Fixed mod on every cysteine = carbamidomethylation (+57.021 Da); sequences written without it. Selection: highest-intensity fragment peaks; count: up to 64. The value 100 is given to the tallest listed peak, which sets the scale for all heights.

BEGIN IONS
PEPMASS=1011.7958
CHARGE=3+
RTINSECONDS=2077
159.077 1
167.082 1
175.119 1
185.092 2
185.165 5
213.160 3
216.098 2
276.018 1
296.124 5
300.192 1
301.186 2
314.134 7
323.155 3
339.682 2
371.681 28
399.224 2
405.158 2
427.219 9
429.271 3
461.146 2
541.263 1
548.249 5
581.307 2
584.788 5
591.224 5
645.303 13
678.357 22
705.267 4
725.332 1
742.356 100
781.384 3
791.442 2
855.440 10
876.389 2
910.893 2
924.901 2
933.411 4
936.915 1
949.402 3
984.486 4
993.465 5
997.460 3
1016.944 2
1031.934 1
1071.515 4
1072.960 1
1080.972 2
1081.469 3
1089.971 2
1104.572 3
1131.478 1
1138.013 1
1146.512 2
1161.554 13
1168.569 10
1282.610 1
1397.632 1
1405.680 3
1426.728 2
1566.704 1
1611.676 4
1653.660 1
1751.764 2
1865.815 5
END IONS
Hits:
  LVSAEGSHPDPAPFCADNPSELPPPM[Oxidation]ER	95%
Calculated mass: 3032.3644 Da
Precursor error: +0.4 ppm
Backbone bonds with an ion: 16 of 27
From protein: Segment polarity protein dishevelled homolog DVL-3 (DVL3, Q92997)
Protein positions: 78-105
Taxon: Homo sapiens
Precursor neutral mass: 3032.366 Da
Cleavage: one end was not made by the enzyme
Order not shown by the fragments: L1-V2, A4-H8, P9-D10, P11-A12, P13-F14, C15-A16, P25-E27
Ion assignments: {"159.08": "internal SA", "167.08": "internal PS-18", "175.12": "y1", "185.09": "internal PS", "185.17": "a2", "213.16": "b2", "296.12": "internal PSE-18", "300.19": "b3", "314.13": "internal PSE", "323.16": "y5^2", "339.68": "y6-64^2", "371.68": "y6^2", "405.16": "internal PFC", "427.22": "internal PSEL", "461.15": "internal CADN", "548.25": "y4", "581.31": "y5-64", "584.79": "y10^2", "591.22": "internal PFCAD", "645.30": "y5", "678.36": "y6-64", "705.27": "internal PFCADN", "725.33": "y6-17", "742.36": "y6", "781.38": "b8", "791.44": "y7-64", "855.44": "y7", "876.39": "b17^2", "924.90": "b18-17^2", "933.41": "b18^2", "936.92": "y16^2", "984.49": "y8", "993.47": "b10", "1016.94": "b20-17^2", "1071.52": "y9", "1080.97": "b21-18^2", "1081.47": "b21-17^2", "1089.97": "b21^2", "1104.57": "y10-64", "1138.01": "b22-17^2", "1146.51": "b22^2", "1161.55": "b12", "1168.57": "y10", "1282.61": "y11", "1397.63": "y12", "1405.68": "b14", "1611.68": "y14-17", "1751.76": "b17", "1865.82": "b18"}

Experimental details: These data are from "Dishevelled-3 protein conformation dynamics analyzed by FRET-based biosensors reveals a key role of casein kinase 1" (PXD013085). The specimen is from Homo sapiens. Experimental condition: strain: HEK293; material: immunoprecipitated FLAG-DVL3 gel band from cells; genotype: FLAG-DVL3 overexpression; extract: in-gel trypsin/chymotrypsin digest, unenriched; method: nanoLC-MS/MS DDA HCD, 65 min gradient. Cleavage enzyme: trypsin. Tandem mass spectra were obtained by HCD.